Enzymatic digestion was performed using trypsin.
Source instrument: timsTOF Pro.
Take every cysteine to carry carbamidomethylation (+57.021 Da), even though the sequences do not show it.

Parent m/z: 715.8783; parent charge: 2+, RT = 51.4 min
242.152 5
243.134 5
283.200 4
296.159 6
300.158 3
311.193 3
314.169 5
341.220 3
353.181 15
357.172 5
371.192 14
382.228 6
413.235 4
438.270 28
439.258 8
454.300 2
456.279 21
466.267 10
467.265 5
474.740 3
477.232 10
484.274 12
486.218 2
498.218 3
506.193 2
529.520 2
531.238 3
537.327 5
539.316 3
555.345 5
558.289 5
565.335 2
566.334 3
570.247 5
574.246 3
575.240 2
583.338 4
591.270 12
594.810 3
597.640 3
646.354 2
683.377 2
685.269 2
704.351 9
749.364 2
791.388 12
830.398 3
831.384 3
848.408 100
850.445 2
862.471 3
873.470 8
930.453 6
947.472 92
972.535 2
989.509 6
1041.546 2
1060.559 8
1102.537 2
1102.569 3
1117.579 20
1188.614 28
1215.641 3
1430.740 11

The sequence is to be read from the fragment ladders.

The precursor, m/z 715.8783 with charge state 2+, has neutral mass 1429.742 Da.

y ladder (C-terminus first), start = water + proton (19.018):
y? 477.232: +458.214 = a stretch that the mass alone does not identify
y? 591.270: +114.038 = N
y? 704.351: +113.081 = L/I
y? 791.388: +87.037 = S
y? 848.408: +57.020 = G
y? 947.472: +99.064 = V
y? 1060.559: +113.087 = L/I
y? 1117.579: +57.020 = G
y? 1188.614: +71.035 = A
How far from the last y ion to MH+? 242.14 = a gap that may be E + L/I, or K + N (this step gives no order)

The b series is read from the N-terminus and starts from a proton (1.007):
b2 243.134: +242.127 = a gap that may be E + L/I, or K + N (this step gives no order)
b3 314.169: +71.035 = A
b4 371.192: +57.023 = G
b5 484.274: +113.082 = L/I
b6 583.338: +99.064 = V
b? 1041.546: +458.208 = a stretch that the mass alone does not identify
Going from the last b ion to the whole peptide (MH+ minus water): 371.19 = a stretch that the mass alone does not identify

Joining the ladders at b 1041.546 and y 477.232: 87.02 = S

The steps fix [gap 242.127]AGLVGSLNS[gap 371.19], where a mass stands for residues that they leave open. Read L as L or I.

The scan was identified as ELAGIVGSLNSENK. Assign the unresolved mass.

242.127 Da is EL, whose residues add up to 242.127.
371.19 Da is ENK, whose residues add up to 371.180.
Calculated mass 1429.741 Da; observed 1429.742 Da.

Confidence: almost certain, 99%
Identified fragments: 243.13 = b2, 296.16 = b3-H2O, 314.17 = b3, 353.18 = b4-H2O, 371.19 = b4, 456.28 = a5, 466.27 = b5-H2O, 477.23 = y4, 484.27 = b5, 555.35 = a6, 565.34 = b6-H2O, 574.25 = y5-NH3, 583.34 = b6, 591.27 = y5, 594.81 = y12^2+, 704.35 = y6, 791.39 = y7, 830.40 = y8-H2O, 831.38 = y8-NH3, 848.41 = y8, 930.45 = y9-NH3, 947.47 = y9, 1041.55 = b11, 1060.56 = y10, 1117.58 = y11, 1188.61 = y12, 1430.74 = parent